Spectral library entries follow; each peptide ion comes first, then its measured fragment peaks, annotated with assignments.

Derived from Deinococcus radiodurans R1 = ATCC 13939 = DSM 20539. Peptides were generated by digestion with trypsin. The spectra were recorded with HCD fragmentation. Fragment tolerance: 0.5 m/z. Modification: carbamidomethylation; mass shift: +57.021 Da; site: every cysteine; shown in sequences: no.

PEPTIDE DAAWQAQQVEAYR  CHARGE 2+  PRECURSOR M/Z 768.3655
BEGIN PEAKS
132.17; 0.088
142.53; 0.060
157.30; 0.061 y1-H2O
159.12; 0.869
160.13; 0.082
170.10; 0.094
175.21; 0.252 y1
185.09; 0.121
186.17; 0.074
187.17; 0.390 b2
201.29; 0.095
211.07; 0.062
213.14; 0.092
214.19; 0.067
215.12; 0.075
229.25; 0.084
230.11; 0.083
242.79; 0.083
244.13; 0.160
245.17; 0.080
258.18; 0.439 b3
259.16; 0.069
298.17; 0.134
311.39; 0.068
312.19; 0.069
315.35; 0.172
328.26; 0.079
333.20; 0.065
334.07; 0.076
338.48; 0.079 y2
340.16; 0.072
357.19; 0.374
358.20; 0.215
369.35; 0.059
386.16; 0.095
387.33; 0.065
391.32; 0.057 y3-H2O
409.27; 0.410 y3
416.25; 0.104 a4
425.41; 0.060
426.19; 0.077 b4-H2O
439.27; 0.066
440.23; 0.056
444.23; 0.183 b4
445.30; 0.058 b4 iso1
446.47; 0.081
457.21; 0.069
470.59; 0.062
498.48; 0.059
510.37; 0.057
514.25; 0.087
538.29; 0.346 y4
539.15; 0.071 y4 iso1
546.47; 0.057
547.42; 0.068
572.29; 0.077 b5
627.35; 0.067
637.49; 0.235 y5
644.42; 0.057
645.07; 0.110
656.51; 0.058
658.56; 0.060
660.27; 0.057
675.44; 0.067 y11²⁺
676.30; 0.074
686.37; 0.068
705.53; 0.079
706.66; 0.071
707.33; 0.079
736.96; 0.068
747.45; 0.112 y6-H2O
748.62; 0.085
750.32; 0.086
765.55; 0.325 y6
846.52; 0.083
890.58; 0.118
893.68; 0.358 y7
894.61; 0.108 y7 iso1
899.51; 0.061 b8
947.65; 0.058 y8-NH3
948.73; 0.068
964.66; 1.000 y8
965.64; 0.197 y8 iso1
977.63; 0.140
978.66; 0.165
1005.64; 0.058
1047.70; 0.061
1063.52; 0.169
1064.69; 0.368
1065.78; 0.253
1066.84; 0.099
1074.69; 0.074 y9-H2O
1075.78; 0.227
1092.67; 0.739 y9
1093.70; 0.302 y9 iso1
1177.89; 0.148
1178.82; 0.175
1278.80; 0.259 y10
1279.85; 0.088 y10 iso1
1404.85; 0.058
END PEAKS
Estimated confidence: 99%

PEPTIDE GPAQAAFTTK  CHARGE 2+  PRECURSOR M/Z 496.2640
BEGIN PEAKS
101.12; 0.170
115.17; 0.118
120.21; 0.197 immonium F
127.17; 1.000 a2
129.16; 0.492 y1-H2O
130.15; 0.194
133.15; 0.108
136.12; 0.144
143.17; 0.104
144.13; 0.158
147.17; 0.342 y1
155.12; 0.840 b2
157.15; 0.110
167.15; 0.291
169.18; 0.166
173.21; 0.229
175.18; 0.236
183.16; 0.188
185.17; 0.356
187.20; 0.242
200.25; 0.230
201.22; 0.277
215.17; 0.164
217.20; 0.150
226.17; 0.564 b3
227.15; 0.169
229.15; 0.129
230.17; 0.121
233.19; 0.248
235.14; 0.104
243.16; 0.335
244.23; 0.164
246.25; 0.423
248.21; 0.376 y2
254.18; 0.108
260.20; 0.103
261.02; 0.124
266.16; 0.100
274.13; 0.095
284.23; 0.414 y5²⁺
288.30; 0.254
290.15; 0.136
297.20; 0.207
312.29; 0.110
314.35; 0.155
322.06; 0.115
330.85; 0.190
332.29; 0.096 y3-NH3
337.24; 0.148 b4-NH3
342.18; 0.105
349.37; 0.371 y3
354.24; 0.138 b4
357.80; 0.147
368.18; 0.102
373.24; 0.110
375.22; 0.094
383.88; 0.176
394.24; 0.128
402.44; 0.116
403.15; 0.099
417.36; 0.217
422.47; 0.114
434.64; 0.101
455.38; 0.130
456.27; 0.098
459.21; 0.137
461.38; 0.155
467.56; 0.128
468.29; 0.110
472.77; 0.148
474.44; 0.146
478.47; 0.373
479.46; 0.134
483.40; 0.100
486.58; 0.127
487.54; 0.197 p-H2O²⁺
492.44; 0.099
532.37; 0.297
567.37; 0.401 y5
568.47; 0.138 y5 iso1
584.49; 0.102
586.44; 0.121
591.33; 0.112
638.46; 0.972 y6
639.47; 0.193 y6 iso1
643.42; 0.267 b7
660.45; 0.295
696.55; 0.095
699.47; 0.114
718.46; 0.167
719.44; 0.101
731.52; 0.632
732.43; 0.102
749.52; 0.363
763.46; 0.126
766.58; 0.513 y7
776.48; 0.127
777.44; 0.119
837.64; 0.759 y8
838.55; 0.167 y8 iso1
END PEAKS
Estimated confidence: 99%

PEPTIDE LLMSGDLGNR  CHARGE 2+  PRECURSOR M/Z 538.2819
BEGIN PEAKS
104.14; 0.109 immonium M
110.09; 0.062
113.16; 0.042
115.11; 0.267
116.02; 0.046
120.17; 0.039
125.15; 0.045
129.20; 0.087
130.14; 0.052
136.17; 0.057
141.12; 0.036
143.16; 0.038
147.07; 0.058
157.19; 0.037 y1-H2O
158.15; 0.038 y1-NH3
159.16; 0.124
165.12; 0.046
169.17; 0.092
171.15; 0.050
173.25; 0.079
175.21; 0.098 y1
183.27; 0.090
185.18; 0.083
186.10; 0.054
187.17; 0.111
199.22; 0.695 a2
200.23; 0.044
201.24; 0.066
207.27; 0.044
213.31; 0.061
214.25; 0.036
215.33; 0.035
217.27; 0.043
219.00; 0.070
223.21; 0.048
227.29; 0.452 b2
228.24; 0.035
229.13; 0.040
239.19; 0.041
243.11; 0.036
245.30; 0.045
247.19; 0.136
253.14; 0.059
261.22; 0.042
262.09; 0.042
270.20; 0.045
272.20; 0.072 y2-NH3
275.20; 0.040
278.24; 0.052
281.12; 0.048
288.27; 0.039
299.32; 0.043
300.20; 0.076
301.26; 0.041
312.19; 0.044
346.32; 0.077 y3
355.05; 0.037
367.17; 0.045
368.37; 0.098
390.22; 0.039
407.28; 0.051
416.15; 0.047
417.12; 0.064
421.23; 0.039
425.33; 0.041
442.47; 0.043
459.37; 0.290 y4
460.32; 0.037 y4 iso1
480.31; 0.037
487.20; 0.058
497.28; 0.042
505.18; 0.036
509.17; 0.036
515.81; 0.040
520.30; 0.123
521.06; 0.046
529.24; 0.044
574.46; 0.046 y5
581.72; 0.057
588.64; 0.049
613.49; 0.036
614.41; 0.039 y6-NH3
628.88; 0.035
631.45; 0.211 y6
632.36; 0.042 y6 iso1
671.49; 0.036
672.39; 0.035
699.69; 0.049
701.38; 0.049 y7-NH3
712.75; 0.035
718.46; 0.584 y7
719.47; 0.094 y7 iso1
832.57; 0.059
848.73; 0.043
849.56; 1.000 y8
850.47; 0.122 y8 iso1
861.66; 0.037
862.65; 0.055
888.60; 0.073
962.54; 0.133 y9
END PEAKS
Estimated confidence: 99%

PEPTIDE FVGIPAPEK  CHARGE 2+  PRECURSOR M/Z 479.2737
BEGIN PEAKS
102.10; 0.039
110.10; 0.064
120.12; 0.915
129.15; 0.057 y1-H2O
130.15; 0.048
141.23; 0.035
143.15; 0.080
147.18; 0.075 y1
157.22; 0.060
169.08; 0.068
173.24; 0.046
175.19; 0.151
183.26; 0.072
185.25; 0.071
187.26; 0.064
199.19; 0.357
200.12; 0.080
201.16; 0.066
203.22; 0.036
213.22; 0.072
215.27; 0.061
219.21; 1.000 a2
223.31; 0.048
227.23; 0.262
229.18; 0.086 b2-H2O
232.16; 0.042
243.24; 0.060
244.27; 0.035
247.22; 0.370 b2
251.30; 0.044
268.29; 0.046
270.29; 0.055
272.08; 0.049
276.22; 0.071
277.27; 0.047
279.17; 0.217
300.23; 0.046
303.21; 0.041
304.22; 0.383 b3
305.30; 0.062
315.24; 0.073
323.39; 0.037
332.12; 0.037
337.20; 0.043
339.10; 0.053
342.28; 0.044
348.21; 0.044
366.16; 0.035
371.26; 0.061
372.61; 0.052
373.33; 0.879 y3
374.21; 0.064 y3 iso1
385.17; 0.039
386.26; 0.047
389.33; 0.120 a4
395.24; 0.072
399.05; 0.051
403.22; 0.057
416.33; 0.104
419.14; 0.049
423.28; 0.041
436.40; 0.056
443.34; 0.064
444.31; 0.138 y4
447.53; 0.081
450.15; 0.051
461.32; 0.170
462.29; 0.073
470.89; 0.042
472.06; 0.054
486.37; 0.042
502.37; 0.050
508.33; 0.044
514.39; 0.048 b5
520.48; 0.036
527.32; 0.038
541.44; 0.912 y5
542.33; 0.145 y5 iso1
545.44; 0.099
546.47; 0.038
565.51; 0.042
600.56; 0.053
616.46; 0.073
634.41; 0.041
654.46; 0.058
656.39; 0.037
711.52; 0.662 y7
712.54; 0.132 y7 iso1
713.39; 0.036
715.52; 0.129
729.57; 0.109
730.59; 0.372
731.59; 0.283
732.56; 0.054
773.65; 0.054
810.70; 0.079
826.65; 0.065
843.68; 0.054
844.67; 0.102
845.64; 0.051
END PEAKS
Estimated confidence: 99%